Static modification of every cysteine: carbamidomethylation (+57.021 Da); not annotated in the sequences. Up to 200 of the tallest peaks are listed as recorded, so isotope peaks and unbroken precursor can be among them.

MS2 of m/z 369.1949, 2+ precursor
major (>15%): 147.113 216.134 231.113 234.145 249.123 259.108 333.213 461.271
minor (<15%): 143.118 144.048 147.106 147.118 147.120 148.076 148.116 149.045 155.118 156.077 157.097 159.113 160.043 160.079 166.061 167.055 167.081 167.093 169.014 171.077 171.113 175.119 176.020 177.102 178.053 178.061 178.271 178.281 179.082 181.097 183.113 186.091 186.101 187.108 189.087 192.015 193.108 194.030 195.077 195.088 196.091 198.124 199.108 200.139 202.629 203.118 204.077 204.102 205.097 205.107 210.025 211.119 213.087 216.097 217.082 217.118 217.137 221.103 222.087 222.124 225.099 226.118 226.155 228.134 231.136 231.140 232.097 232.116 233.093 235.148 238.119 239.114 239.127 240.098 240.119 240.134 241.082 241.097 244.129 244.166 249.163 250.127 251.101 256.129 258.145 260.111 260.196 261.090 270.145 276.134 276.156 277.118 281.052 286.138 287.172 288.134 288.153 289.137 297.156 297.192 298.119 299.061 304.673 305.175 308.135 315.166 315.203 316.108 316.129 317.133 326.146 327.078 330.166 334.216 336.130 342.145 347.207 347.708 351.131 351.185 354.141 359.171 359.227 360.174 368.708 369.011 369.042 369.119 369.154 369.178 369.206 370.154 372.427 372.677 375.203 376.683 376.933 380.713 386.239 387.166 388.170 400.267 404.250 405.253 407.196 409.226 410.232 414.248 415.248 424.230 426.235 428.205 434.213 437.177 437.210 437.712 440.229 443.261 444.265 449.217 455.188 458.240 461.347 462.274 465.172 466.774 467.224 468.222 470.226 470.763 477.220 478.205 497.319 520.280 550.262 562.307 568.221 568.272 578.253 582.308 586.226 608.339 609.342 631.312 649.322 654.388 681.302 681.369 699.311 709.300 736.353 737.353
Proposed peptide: EFGAVSK
Confidence: 0.99
Also possible: n/a
Modifications: none
Molecular formula: C33H52N8O11
Calculated mass: 736.3756 Da
Precursor mass error: -0.4 ppm
Intensity explained: 62%
Cleavages seen: 6 of 6
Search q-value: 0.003
Assigned peaks: y1+ = 147.113 | y2+ = 234.145 | y3+ = 333.213 | y4+ = 404.250 | y4++ = 202.629 | y5+ = 461.271 | y5++ = 231.140 | y6+ = 608.339 | y6++ = 304.673 | b2+ = 277.118 | y2-H2O+ = 216.134 | y2-NH3+ = 217.118 | y3-H2O+ = 315.203 | y4-H2O+ = 386.239 | y5-H2O+ = 443.261 | b2-H2O+ = 259.108 | b3-H2O+ = 316.129 | b4-H2O+ = 387.166 | a2+ = 249.123 | int(AV-CO) = 143.118 | int(VS-CO) = 159.113 | int(AV) = 171.113 | int(FG-CO) = 177.102 | int(VS) = 187.108 | int(FG) = 205.097 | int(GAV) = 228.134 | int(AVS-H2O) = 240.134 | int(AVS) = 258.145 | int(FGA) = 276.134 | int(GAVS) = 315.166 | int(FGAV) = 375.203 | y2-H2O+ isotope = 217.137 | y2+ isotope = 235.148 | a2+ isotope = 250.127 | b2-H2O+ isotope = 260.111 | y6++ isotope = 305.175 | b3-H2O+ isotope = 317.133 | y3+ isotope = 334.216 | b4-H2O+ isotope = 388.170 | y4+ isotope = 405.253 | y5-H2O+ isotope = 444.265 | y5+ isotope = 462.274 | y6+ isotope = 609.342

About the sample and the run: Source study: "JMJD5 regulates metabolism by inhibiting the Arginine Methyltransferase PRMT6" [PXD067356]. Species listed for the study: Homo sapiens and Mus musculus. Experimental condition: genotype: JMJD5 wild type. Protease for the digest: trypsin. Precursors were fragmented using HCD; instrument: Orbitrap Fusion Lumos.